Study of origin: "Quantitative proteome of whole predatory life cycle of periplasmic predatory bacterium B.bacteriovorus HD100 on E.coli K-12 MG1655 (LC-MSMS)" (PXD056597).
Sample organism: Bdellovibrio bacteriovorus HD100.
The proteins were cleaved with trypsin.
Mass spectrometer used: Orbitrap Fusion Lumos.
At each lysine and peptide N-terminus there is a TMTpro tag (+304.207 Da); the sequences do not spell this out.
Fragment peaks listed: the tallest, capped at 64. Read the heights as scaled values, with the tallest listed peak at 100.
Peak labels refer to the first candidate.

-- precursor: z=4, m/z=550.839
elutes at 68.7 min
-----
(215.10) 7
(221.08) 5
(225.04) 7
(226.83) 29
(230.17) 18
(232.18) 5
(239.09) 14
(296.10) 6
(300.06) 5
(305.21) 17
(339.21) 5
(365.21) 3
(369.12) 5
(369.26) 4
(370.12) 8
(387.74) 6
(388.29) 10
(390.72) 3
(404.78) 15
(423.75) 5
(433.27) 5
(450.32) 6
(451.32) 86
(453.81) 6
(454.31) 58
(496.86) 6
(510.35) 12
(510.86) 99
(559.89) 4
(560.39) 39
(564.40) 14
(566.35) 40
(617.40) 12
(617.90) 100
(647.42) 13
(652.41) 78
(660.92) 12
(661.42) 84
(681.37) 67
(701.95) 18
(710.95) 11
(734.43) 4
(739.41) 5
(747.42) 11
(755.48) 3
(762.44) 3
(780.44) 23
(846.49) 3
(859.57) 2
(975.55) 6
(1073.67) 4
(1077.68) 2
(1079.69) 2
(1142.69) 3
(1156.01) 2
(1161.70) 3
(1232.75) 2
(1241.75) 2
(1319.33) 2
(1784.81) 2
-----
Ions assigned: 215.10 [int(VD)], 305.21 [tag ion], 369.26 [b1++], 390.72 [y4++], 404.78 [b2++], 451.32 [y1], 454.31 [b3++], 510.86 [b4++], 560.39 [b5++], 566.35 [y2], 617.90 [b6++], 652.41 [b7-H2O++], 661.42 [b7++], 681.37 [y3], 701.95 [b8-H2O++], 710.95 [b8++], 762.44 [y4-H2O], 780.44 [y4]
Proposed sequence: KAVLVDSVVDDK
Confidence in the match: 0.99
Chemical formula: C80[13C]21H173N17[15N]6O29 | Share of listed intensity explained: 73% | Bonds covered: 11 of 11 | Protein's organism: Bdellovibrio bacteriovorus | Precursor neutral mass: 2199.327 Da | Residues the ladder does not order: none